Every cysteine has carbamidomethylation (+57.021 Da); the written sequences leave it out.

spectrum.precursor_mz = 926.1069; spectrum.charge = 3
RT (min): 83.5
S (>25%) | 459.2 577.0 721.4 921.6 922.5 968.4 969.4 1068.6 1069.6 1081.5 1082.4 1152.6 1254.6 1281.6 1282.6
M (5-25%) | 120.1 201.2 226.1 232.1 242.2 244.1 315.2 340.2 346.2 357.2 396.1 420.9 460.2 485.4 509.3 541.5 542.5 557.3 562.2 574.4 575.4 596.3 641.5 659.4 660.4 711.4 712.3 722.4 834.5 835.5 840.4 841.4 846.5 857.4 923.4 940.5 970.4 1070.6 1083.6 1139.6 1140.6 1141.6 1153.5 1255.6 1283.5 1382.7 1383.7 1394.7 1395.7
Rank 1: [Acetyl]-TDHLSDEQIAELQDAFSLFDLNGR [99%]
Modified residues: acetylation on the N-terminus | Precursor error: +0.0 ppm | Stretches of unproven order: T1-H3, G23-R24
Ion assignments: F immonium = 120.1; y2 = 232.1; b2-17 = 242.2; y3 = 346.2; b3 = 396.1; b7^2 = 420.9; y4 = 459.2; y4 isotope = 460.2; b4 = 509.3; b9^2 = 541.5; y5-17 = 557.3; y5 = 574.4; b10^2 = 577.0; b5 = 596.3; b11^2 = 641.5; b6 = 711.4; b6 isotope = 712.3; y6 = 721.4; y7 = 834.5; y7 isotope = 835.5; b7 = 840.4; b7 isotope = 841.4; y8 = 921.6; y8 isotope = 922.5; a8 = 940.5; b8 = 968.4; b8 isotope = 969.4; y9 = 1068.6; y9 isotope = 1069.6; b9 = 1081.5; b9 isotope = 1082.4; y10 = 1139.6; y10 isotope = 1140.6; b10 = 1152.6; b10 isotope = 1153.5; y11 = 1254.6; y11 isotope = 1255.6; b11 = 1281.6; b11 isotope = 1282.6; y12 = 1382.7; y12 isotope = 1383.7; b12 = 1394.7; b12 isotope = 1395.7

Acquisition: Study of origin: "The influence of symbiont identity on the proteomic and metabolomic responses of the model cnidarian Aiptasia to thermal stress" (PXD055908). This sample is of Exaiptasia diaphana origin. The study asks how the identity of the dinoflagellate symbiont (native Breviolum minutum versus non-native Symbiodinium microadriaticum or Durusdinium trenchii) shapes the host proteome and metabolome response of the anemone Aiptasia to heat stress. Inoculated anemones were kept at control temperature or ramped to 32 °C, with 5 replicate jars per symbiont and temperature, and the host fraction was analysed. Experimental condition: material: host tissue fraction (symbionts removed). Digest: trypsin. Recorded with HCD fragmentation (instrument: Orbitrap Fusion Lumos). Fragments were measured at unit resolution, so match them within 0.5 m/z.